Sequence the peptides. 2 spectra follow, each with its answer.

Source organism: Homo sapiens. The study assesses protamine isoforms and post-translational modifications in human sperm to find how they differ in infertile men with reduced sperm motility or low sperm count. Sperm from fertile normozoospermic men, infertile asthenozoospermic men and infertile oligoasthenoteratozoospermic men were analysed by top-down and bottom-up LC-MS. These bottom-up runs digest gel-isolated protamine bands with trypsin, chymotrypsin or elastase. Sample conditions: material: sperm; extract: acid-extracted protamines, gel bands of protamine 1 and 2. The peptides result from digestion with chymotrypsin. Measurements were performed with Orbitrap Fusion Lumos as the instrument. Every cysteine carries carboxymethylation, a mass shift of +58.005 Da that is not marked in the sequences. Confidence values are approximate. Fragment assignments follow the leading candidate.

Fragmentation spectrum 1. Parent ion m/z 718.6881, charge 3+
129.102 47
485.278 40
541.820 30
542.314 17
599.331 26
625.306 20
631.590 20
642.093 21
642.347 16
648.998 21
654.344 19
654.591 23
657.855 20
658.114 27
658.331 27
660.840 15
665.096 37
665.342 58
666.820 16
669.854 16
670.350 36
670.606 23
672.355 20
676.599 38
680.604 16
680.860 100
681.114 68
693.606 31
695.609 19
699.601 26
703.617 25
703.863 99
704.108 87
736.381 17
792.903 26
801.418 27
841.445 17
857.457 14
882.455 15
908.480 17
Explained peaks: {"485.278": "b4+", "541.820": "b9++", "792.903": "b14++", "599.331": "b10++", "841.445": "b7+"}
Best hit: ARKEINEKIDGSENKCVY
Confidence: highly likely
Runners-up: -
Elemental formula: C90H148N26O33S

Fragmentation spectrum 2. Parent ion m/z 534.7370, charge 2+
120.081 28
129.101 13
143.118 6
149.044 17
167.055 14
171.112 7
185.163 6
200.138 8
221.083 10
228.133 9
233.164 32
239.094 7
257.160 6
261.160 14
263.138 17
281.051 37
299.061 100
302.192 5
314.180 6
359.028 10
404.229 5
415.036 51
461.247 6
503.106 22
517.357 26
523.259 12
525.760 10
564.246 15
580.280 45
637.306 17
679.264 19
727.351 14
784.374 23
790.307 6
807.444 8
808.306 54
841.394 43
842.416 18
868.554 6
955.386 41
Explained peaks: {"808.306": "y6+", "955.386": "y7+", "233.164": "a2+", "120.081": "imm(F)", "679.264": "y5+", "564.246": "y4+", "261.160": "b2+", "790.307": "y6-H2O+"}
Best hit: IFEDDRCL
Confidence: almost certain
Runners-up: -
Elemental formula: C45H69N11O17S